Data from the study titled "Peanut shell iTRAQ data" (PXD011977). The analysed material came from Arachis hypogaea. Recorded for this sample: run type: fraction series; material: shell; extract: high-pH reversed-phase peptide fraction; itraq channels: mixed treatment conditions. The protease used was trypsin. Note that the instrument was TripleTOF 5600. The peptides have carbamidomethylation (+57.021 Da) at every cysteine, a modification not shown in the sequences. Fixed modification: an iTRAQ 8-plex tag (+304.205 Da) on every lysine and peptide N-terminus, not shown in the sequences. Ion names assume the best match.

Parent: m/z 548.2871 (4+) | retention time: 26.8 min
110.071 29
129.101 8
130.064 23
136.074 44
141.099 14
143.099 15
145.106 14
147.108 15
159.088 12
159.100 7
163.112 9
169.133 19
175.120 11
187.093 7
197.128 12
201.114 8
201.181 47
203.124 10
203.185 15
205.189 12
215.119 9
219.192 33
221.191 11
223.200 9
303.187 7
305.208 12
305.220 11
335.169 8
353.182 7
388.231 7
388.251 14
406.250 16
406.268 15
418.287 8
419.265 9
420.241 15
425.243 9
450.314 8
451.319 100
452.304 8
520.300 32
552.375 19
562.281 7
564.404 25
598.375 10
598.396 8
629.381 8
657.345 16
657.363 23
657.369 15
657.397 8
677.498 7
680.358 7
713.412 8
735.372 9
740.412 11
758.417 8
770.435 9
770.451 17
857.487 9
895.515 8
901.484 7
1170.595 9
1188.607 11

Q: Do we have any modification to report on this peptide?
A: None to report.

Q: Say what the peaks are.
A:
451.319 → y1
598.396 → y2
713.412 → y3
406.268 → b1
520.300 → b2
657.363 → b3
770.451 → b4
901.484 → b5
1188.607 → b7
1170.595 → b7-H2O
110.071 → imm H

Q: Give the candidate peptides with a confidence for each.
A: TNHIMWTMGTDFK, probability 99%